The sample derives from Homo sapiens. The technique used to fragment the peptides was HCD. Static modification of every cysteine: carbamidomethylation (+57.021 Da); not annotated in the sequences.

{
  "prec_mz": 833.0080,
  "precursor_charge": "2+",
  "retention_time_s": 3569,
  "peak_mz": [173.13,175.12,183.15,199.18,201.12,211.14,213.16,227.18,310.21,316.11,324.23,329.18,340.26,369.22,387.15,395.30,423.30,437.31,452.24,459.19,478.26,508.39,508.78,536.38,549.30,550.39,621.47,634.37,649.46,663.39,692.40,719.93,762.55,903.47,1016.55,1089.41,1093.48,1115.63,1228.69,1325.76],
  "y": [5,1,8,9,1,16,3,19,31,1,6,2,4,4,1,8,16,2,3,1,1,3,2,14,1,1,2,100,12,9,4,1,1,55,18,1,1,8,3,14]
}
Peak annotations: 175.12 -> y1 +R; 369.22 -> y3 +PP; 634.37 -> y6 +PPA; 903.47 -> y9 +PGD; 452.24 -> y9(2+); 1016.55 -> y10 +L; 508.78 -> y10(2+); 1115.63 -> y11 +V; 1228.69 -> y12 +L; 1325.76 -> y13 +P; 663.39 -> y13(2+); 719.93 -> y14(2+) +L; 227.18 -> b2 +LL; 340.26 -> b3 +L; 437.31 -> b4 +P; 550.39 -> b5 +L; 649.46 -> b6 +V; 762.55 -> b7 +L; 549.30 -> y11-18(2+); 199.18 -> a2; 621.47 -> a6; 183.15 -> internal LP-28; 211.14 -> internal LP; 213.16 -> internal LV; 310.21 -> internal PLV; 324.23 -> internal LLP; 423.30 -> internal LPLV
Plausible peptides:
#1 LLLPLVLPGDPPAPPR, confident
Bonds covered: 9 of 15
Source protein: Monocarboxylate transporter 11 (SLC16A11, Q8NCK7)
Precursor neutral mass: 1664.001 Da